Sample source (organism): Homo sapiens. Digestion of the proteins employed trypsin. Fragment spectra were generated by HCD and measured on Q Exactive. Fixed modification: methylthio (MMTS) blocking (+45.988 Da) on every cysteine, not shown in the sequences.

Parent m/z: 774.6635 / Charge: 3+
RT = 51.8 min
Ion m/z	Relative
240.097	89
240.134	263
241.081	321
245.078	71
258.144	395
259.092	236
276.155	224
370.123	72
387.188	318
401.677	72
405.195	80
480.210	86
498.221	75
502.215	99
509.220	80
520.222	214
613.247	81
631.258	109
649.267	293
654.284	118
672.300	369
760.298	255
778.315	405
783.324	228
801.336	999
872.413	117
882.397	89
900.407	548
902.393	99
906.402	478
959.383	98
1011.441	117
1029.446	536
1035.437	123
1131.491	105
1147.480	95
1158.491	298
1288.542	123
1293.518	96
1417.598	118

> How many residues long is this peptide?
Its length is 18 residues.

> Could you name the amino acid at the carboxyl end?
That is lysine (K).

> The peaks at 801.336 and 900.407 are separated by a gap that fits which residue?
The difference is 99.071, which corresponds to valine (V), residue mass 99.068.

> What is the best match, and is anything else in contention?
EQREEEVEEEEKEEDEEK
Confidence: confident, 99%

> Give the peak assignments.
240.10 (b2-H2O) | 241.08 (b2-NH3) | 245.08 (internal ED) | 258.14 (y2-H2O) | 259.09 (internal EE) | 276.16 (y2) | 387.19 (y3-H2O) | 405.20 (y3) | 502.22 (y4-H2O) | 509.22 (y8-H2O²⁺) | 520.22 (y4) | 631.26 (y5-H2O) | 649.27 (y5) | 654.28 (b5-H2O) | 672.30 (b5) | 760.30 (y6-H2O) | 778.32 (y6) | 783.32 (b6-H2O) | 801.34 (b6) | 872.41 (a7) | 882.40 (b7-H2O) | 900.41 (b7) | 906.40 (y7) | 959.38 (b15²⁺) | 1011.44 (b8-H2O) | 1029.45 (b8) | 1035.44 (y8) | 1147.48 (y9-NH3) | 1158.49 (b9) | 1293.52 (y10)

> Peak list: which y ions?
y2, y3, y4, y5, y6, y7, y8 and y10.